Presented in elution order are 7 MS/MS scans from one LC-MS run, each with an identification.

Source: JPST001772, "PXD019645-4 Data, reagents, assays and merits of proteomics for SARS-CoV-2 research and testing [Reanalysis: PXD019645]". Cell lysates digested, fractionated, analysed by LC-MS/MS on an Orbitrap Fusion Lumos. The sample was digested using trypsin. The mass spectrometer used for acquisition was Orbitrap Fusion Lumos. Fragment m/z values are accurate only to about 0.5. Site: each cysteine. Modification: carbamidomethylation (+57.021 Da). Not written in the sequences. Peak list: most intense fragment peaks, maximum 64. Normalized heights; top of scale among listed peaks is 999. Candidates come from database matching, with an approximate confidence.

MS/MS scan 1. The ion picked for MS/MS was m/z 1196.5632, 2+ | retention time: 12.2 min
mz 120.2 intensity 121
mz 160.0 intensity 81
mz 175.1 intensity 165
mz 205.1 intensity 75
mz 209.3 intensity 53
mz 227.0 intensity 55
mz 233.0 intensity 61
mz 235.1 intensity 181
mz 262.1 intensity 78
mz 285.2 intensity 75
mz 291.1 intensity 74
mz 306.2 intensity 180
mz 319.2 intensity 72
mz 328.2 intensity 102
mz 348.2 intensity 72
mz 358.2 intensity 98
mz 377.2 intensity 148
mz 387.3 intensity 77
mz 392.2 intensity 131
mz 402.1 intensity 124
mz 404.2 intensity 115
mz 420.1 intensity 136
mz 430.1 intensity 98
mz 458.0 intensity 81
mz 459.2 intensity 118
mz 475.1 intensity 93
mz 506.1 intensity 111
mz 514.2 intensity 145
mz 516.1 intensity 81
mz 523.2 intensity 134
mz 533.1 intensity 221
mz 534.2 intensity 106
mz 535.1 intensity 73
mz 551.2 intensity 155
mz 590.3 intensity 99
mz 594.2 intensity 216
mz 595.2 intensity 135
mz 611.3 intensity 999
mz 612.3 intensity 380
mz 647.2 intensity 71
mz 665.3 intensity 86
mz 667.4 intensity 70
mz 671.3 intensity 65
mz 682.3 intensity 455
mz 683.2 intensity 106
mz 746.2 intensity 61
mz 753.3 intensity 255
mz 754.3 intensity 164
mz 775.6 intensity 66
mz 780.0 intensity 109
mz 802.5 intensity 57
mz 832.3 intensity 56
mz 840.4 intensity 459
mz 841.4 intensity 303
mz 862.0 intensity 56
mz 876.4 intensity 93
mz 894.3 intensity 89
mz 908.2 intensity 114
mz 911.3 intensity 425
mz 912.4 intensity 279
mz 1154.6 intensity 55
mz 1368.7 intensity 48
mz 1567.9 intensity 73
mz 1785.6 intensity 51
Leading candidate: MTGGGFGGCTVTLLEASAAPHAMR (near certain, 99%)
Elemental formula: C100H162N30O32S3
Monoisotopic mass: 2391.1134 Da
Bonds covered: 14 of 23
Measured neutral mass: 2391.112 Da
Fragment ions: y5 611.3, y8 840.4, y6 682.3, y9 911.3, y5 isotope 612.3, y8 isotope 841.4, y9 isotope 912.4, y7 753.3, b6-H2O 533.1, y5-NH3 594.2, y2 306.2, y1 175.1, b6 551.2, y3 377.2, y4 514.2, a6 523.2, Imm-F 120.2, b5 404.2, b10-H2O 908.2, y6 isotope 683.2, b6-H2O isotope 534.2, b7-H2O 590.3, y9-NH3 894.3, b8 665.3, a3 262.1, a2 205.1, y15 1567.9, a4 319.2, b8-H2O 647.2, y15-H2O++ 775.6, b2 233.0

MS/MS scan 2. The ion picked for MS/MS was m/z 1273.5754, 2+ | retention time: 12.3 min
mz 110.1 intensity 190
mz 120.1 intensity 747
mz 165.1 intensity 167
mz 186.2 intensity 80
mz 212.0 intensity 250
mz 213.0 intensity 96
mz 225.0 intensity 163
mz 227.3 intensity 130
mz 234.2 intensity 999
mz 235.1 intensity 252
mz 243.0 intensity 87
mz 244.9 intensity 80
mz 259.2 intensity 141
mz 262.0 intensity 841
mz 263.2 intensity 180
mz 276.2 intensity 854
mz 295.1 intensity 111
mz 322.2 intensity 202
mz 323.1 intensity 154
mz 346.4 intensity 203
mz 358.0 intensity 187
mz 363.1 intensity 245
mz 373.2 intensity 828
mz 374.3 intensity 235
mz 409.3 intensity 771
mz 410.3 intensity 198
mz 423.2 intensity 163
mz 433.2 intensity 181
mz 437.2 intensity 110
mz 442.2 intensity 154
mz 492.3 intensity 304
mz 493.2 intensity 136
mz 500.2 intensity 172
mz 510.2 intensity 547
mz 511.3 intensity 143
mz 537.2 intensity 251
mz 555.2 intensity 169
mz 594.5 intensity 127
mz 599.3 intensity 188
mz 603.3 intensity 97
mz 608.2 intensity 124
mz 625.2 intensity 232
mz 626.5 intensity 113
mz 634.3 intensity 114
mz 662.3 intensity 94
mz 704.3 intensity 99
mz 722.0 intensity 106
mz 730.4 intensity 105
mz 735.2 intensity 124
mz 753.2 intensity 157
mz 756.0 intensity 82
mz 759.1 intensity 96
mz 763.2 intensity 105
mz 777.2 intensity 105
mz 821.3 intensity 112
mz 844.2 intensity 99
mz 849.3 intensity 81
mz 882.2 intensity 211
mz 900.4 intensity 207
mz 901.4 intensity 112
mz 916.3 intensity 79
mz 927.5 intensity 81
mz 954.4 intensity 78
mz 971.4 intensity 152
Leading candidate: NFFQQTTTSFQNMAFQDHPEK (near certain, 99%)
Elemental formula: C113H160N30O36S
Monoisotopic mass: 2545.1332 Da
Bonds covered: 9 of 20
Measured neutral mass: 2545.136 Da
Fragment ions: a2 234.2, y2 276.2, b2 262.0, y3 373.2, b3 409.3, Imm-F 120.1, y4 510.2, b4 537.2, y3 isotope 374.3, y5 625.2, y7 900.4, b3 isotope 410.3, Imm-H 110.1, y8 971.4, y4 isotope 511.3, y5-NH3 608.2, y7 isotope 901.4, y8-NH3 954.4

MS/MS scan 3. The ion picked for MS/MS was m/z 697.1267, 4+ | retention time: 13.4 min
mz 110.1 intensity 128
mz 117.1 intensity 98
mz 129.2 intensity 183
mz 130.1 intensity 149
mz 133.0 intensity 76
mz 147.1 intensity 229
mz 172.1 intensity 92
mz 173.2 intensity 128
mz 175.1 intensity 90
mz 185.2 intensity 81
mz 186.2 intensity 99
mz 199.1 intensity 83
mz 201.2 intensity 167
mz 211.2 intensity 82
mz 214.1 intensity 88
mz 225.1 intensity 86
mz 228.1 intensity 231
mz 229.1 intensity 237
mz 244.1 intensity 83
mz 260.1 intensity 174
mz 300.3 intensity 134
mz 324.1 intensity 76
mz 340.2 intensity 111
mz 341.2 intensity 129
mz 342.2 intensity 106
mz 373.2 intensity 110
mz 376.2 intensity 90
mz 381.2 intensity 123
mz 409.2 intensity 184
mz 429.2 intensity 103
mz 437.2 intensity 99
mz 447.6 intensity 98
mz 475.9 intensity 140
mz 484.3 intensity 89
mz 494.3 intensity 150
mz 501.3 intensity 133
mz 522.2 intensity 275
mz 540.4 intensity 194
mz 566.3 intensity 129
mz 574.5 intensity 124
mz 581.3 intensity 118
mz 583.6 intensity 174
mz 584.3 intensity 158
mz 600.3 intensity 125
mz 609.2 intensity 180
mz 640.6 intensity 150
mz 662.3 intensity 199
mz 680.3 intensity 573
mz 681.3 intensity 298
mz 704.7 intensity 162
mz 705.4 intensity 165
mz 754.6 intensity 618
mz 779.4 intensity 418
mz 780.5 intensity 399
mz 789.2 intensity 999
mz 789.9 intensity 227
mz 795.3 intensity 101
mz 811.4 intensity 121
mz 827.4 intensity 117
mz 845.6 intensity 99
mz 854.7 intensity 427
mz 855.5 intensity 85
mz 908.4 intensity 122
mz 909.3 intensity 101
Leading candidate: VGDHISAVNGQSIVELSHDNIVQLIK (near certain, 99%)
Elemental formula: C121H201N35O40
Monoisotopic mass: 2784.4770 Da
Bonds covered: 14 of 25
Measured neutral mass: 2784.478 Da
Fragment ions: y13++ 754.6, b7 680.3, y15++ 854.7, b8 779.4, b7 isotope 681.3, b5 522.2, y1 147.1, b7-H2O 662.3, b4 409.2, a2 or y1-H2O 129.2, b6 609.2, y2 260.1, b10++ 475.9, y4 501.3, Imm-H 110.1, y5 600.3, a4 or b8-H2O++ 381.2, a6 581.3, y7 827.4, y3 373.2, y4-NH3 484.3, a3 244.1

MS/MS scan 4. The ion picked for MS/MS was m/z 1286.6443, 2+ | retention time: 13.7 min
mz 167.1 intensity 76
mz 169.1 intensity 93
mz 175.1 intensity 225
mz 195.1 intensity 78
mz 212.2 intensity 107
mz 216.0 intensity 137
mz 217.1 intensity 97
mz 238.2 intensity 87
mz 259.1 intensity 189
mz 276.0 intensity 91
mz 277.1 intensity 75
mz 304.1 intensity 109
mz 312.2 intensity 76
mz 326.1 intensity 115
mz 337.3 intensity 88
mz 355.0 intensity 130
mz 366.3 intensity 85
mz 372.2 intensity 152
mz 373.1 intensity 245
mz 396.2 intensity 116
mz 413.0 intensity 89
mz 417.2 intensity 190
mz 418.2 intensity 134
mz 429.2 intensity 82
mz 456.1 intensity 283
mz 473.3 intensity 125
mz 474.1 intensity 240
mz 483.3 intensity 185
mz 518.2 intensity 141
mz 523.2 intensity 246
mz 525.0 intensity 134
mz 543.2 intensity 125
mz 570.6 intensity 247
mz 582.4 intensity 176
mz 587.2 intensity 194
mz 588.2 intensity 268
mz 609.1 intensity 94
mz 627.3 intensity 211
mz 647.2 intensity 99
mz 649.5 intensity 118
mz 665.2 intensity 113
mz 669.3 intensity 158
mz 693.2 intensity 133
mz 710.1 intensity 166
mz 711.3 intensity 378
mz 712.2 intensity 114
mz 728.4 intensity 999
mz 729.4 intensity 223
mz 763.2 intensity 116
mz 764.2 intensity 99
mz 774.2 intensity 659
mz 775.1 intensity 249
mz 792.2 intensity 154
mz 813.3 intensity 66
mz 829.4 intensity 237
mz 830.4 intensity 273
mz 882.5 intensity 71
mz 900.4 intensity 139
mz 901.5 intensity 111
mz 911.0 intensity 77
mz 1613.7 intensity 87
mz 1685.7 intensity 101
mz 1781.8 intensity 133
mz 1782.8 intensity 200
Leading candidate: QM(ox)NTNWPASVQVSVNATPLTIER (near certain, 99%)
Elemental formula: C110H178N32O37S
Monoisotopic mass: 2571.2751 Da
Bonds covered: 10 of 22
Measured neutral mass: 2571.274 Da
Fragment ions: y6 728.4, b6-NH3 774.2, y6-NH3 711.3, b5-NH3 588.2, b6-NH3 isotope 775.1, b3-NH3 373.1, b4-NH3 474.1, y7 829.4, y1 175.1, y6 isotope 729.4, b5-H2O 587.2, y3 417.2, b2-NH3 259.1, b3-H2O 372.2, y4 518.2, y8 900.4, y17 1781.8, b4-H2O 473.3, a6 763.2, y6-NH3 isotope 712.2, y2 304.1, b2 276.0, y15 1613.7

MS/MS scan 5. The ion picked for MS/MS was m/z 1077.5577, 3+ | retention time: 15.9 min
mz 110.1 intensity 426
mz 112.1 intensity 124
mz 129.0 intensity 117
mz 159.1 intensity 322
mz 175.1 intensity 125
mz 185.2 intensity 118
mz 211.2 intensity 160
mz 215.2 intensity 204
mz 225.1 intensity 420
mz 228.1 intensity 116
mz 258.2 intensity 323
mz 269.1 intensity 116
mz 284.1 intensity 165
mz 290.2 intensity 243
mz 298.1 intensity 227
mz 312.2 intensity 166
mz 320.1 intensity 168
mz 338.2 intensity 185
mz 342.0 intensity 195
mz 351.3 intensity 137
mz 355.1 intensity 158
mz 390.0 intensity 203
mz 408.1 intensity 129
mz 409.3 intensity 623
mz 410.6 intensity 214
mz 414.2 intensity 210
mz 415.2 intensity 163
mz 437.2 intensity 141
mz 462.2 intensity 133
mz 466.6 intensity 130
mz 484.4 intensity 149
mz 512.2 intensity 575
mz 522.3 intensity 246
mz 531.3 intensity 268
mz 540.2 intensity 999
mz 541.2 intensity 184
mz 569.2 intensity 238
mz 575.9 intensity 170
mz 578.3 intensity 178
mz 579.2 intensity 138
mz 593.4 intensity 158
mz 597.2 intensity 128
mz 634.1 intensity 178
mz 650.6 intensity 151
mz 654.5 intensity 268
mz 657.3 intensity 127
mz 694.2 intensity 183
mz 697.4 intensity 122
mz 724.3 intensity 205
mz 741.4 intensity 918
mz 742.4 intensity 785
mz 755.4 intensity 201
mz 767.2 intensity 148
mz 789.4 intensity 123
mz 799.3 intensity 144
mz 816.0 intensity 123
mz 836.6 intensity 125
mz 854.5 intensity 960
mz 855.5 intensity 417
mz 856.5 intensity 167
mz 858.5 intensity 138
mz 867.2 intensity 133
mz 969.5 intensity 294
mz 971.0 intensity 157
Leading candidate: HSLAMPGETVLNGNQEWVVQADLPLTAAIR (near certain, 99%)
Elemental formula: C142H228N40O44S
Monoisotopic mass: 3229.6554 Da
Bonds covered: 11 of 29
Measured neutral mass: 3229.651 Da
Fragment ions: b5 540.2, y8 854.5, y7 741.4, b4 409.3, b10++ or a5 512.2, Imm-H 110.1, b2 225.1, y8 isotope 855.5, Imm-W 159.1, y9 969.5, y5 531.3, b13++ 654.5, b5-H2O 522.3, b3 338.2, b5 isotope 541.2, b7 694.2, b3-H2O 320.1, y1 175.1

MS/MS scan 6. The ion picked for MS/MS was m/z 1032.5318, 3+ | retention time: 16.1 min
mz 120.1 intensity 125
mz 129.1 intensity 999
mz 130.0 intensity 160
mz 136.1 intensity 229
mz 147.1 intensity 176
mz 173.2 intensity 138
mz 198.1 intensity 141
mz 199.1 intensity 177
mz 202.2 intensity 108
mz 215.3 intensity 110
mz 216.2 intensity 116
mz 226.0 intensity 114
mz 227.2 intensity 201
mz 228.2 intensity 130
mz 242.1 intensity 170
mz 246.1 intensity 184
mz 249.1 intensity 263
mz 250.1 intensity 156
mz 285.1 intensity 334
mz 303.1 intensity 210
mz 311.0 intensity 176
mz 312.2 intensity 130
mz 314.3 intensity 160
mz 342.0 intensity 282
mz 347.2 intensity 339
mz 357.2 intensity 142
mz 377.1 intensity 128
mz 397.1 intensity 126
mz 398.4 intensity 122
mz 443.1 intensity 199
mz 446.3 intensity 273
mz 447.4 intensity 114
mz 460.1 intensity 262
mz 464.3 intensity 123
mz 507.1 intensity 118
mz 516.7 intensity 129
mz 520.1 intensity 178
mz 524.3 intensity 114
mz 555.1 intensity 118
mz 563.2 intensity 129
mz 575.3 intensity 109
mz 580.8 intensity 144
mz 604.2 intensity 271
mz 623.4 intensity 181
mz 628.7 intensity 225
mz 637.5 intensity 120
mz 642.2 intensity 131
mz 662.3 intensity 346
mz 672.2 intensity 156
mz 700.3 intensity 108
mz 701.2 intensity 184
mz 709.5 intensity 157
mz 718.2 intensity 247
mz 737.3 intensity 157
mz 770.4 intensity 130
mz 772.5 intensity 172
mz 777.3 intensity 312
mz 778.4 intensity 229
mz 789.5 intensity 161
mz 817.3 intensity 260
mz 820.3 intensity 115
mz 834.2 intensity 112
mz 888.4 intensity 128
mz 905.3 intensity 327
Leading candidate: LKPEDFDNVQSLLTNSIYLQDSEVTVK (very likely, 90%)
Elemental formula: C137H219N33O48
Monoisotopic mass: 3094.5710 Da
Bonds covered: 10 of 26
Measured neutral mass: 3094.574 Da
Fragment ions: y1-H2O 129.1, y6 662.3, y3 347.2, y8 905.3, y7 777.3, y4 446.3, Imm-Y 136.1, y2 246.1, y1 147.1, b2 242.1, y8-NH3 888.4, Imm-F 120.1, b11++ 637.5, y4 isotope 447.4, y5 575.3

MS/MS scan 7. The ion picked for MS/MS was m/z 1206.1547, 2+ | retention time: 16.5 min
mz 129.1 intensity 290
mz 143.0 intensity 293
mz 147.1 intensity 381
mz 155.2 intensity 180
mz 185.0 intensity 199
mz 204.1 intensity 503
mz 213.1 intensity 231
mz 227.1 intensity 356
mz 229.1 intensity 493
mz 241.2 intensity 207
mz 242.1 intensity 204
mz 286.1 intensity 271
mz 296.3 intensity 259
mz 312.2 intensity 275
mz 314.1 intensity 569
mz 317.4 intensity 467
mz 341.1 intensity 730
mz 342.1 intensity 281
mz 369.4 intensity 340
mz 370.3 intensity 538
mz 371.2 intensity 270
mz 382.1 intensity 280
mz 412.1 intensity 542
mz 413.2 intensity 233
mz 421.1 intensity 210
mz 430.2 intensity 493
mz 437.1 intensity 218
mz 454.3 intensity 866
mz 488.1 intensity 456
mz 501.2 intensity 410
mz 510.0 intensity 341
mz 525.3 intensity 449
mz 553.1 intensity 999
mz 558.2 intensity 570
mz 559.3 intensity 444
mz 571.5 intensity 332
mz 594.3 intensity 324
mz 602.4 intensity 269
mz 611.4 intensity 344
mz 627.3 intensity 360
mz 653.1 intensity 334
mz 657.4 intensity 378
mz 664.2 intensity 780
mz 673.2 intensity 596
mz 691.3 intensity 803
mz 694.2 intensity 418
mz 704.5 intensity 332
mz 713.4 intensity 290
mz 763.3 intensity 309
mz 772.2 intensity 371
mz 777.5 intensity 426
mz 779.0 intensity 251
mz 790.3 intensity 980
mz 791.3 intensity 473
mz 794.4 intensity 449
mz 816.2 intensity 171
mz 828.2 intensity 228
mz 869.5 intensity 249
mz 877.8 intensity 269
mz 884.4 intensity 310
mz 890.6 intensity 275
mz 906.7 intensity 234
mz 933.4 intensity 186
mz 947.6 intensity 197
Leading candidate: STDGSKDVVEIAVPENLVGAILGK (very likely, 90%)
Elemental formula: C105H179N27O37
Monoisotopic mass: 2410.2955 Da
Bonds covered: 9 of 23
Measured neutral mass: 2410.295 Da
Fragment ions: b8 790.3, b7 691.3, b7-H2O 673.2, y6 or b6-H2O 558.2, y2 204.1, y4 430.2, b8 isotope 791.3, y3 317.4, y5 501.2, y1 147.1, y7 657.4, y9 884.4, y1-H2O 129.1, b3-H2O 286.1